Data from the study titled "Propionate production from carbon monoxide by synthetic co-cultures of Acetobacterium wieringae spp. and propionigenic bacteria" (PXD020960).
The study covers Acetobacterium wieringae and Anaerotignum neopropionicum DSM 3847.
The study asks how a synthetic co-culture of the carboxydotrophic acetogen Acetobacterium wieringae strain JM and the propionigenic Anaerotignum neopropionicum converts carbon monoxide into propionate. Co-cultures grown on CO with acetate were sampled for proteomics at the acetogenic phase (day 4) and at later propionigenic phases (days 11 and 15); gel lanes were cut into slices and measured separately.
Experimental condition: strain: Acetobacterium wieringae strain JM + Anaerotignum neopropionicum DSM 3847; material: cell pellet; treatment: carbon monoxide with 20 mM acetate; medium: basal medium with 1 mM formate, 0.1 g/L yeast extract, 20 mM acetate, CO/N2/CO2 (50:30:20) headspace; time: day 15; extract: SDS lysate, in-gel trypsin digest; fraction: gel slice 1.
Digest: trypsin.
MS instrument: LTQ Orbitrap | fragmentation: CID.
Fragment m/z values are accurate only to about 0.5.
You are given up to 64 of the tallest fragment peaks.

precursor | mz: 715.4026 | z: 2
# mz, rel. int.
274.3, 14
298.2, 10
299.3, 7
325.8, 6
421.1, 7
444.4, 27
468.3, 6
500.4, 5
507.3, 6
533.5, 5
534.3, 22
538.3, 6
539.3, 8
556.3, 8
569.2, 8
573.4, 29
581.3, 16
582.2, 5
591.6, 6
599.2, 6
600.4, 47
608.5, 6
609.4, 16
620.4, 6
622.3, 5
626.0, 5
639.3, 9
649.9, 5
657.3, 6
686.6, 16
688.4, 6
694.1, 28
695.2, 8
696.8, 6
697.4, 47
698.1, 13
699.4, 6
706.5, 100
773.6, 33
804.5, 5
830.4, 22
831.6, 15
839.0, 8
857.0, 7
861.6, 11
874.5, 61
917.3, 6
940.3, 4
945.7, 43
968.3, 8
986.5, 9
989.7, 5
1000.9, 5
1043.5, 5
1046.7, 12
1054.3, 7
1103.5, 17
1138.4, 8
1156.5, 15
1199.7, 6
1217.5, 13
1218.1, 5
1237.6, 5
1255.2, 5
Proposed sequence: IVNGTATSLEGIVR
Assignment confidence: 0.99
PTMs: none; Calculated mass: 1428.7936 Da; Precursor mass error: -2.1 ppm; Matched intensity: 57%; Backbone bonds with an ion: 11 of 13; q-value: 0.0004; Source protein: Methyl-accepting chemotaxis protein PctB (pctB, A0A136WFJ3); Protein positions: 587-600
Peak labels: 274.3 [y2] | 444.4 [y4] | 468.3 [b5-NH3] | 538.3 [b6-H2O] | 539.3 [b6-NH3] | 573.4 [y5] | 600.4 [y12-H2O++] | 609.4 [y12++] | 639.3 [b7-H2O] | 657.3 [b7] | 686.6 [y6] | 706.5 [p-H2O++] | 773.6 [y7] | 874.5 [y8] | 945.7 [y9] | 986.5 [b10] | 1043.5 [b11] | 1046.7 [y10] | 1103.5 [y11] | 1156.5 [b12] | 1199.7 [y12-H2O] | 1217.5 [y12] | 1237.6 [b13-H2O]